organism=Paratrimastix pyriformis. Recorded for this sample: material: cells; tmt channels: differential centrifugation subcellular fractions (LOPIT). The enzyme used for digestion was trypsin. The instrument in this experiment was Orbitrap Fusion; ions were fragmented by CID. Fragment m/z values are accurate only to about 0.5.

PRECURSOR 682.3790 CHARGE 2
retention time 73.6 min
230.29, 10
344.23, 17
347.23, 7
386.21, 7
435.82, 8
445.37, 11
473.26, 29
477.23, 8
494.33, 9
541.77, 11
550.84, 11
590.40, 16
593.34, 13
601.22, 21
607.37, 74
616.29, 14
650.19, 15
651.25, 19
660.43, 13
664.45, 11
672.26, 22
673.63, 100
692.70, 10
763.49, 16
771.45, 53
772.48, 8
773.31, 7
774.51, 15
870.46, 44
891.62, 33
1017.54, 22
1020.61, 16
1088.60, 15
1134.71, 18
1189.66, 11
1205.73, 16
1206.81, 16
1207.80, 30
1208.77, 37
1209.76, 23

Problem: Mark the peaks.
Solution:
344.23,b1
347.23,y3
445.37,a2
473.26,b2
477.23,y4-NH3
494.33,y4
593.34,y5
601.22,b3
672.26,b4
673.63,p-H2O^2
763.49,y7
771.45,b5
772.48,b5+i
870.46,b6
891.62,y8
1017.54,b7
1020.61,y9
1088.60,b8
1189.66,b9

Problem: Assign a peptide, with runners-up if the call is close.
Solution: [+229.1629]-NEQAVVFATR
Posterior probability: 0.99

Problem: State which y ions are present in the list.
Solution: y3, y4, y5, y7, y8 and y9.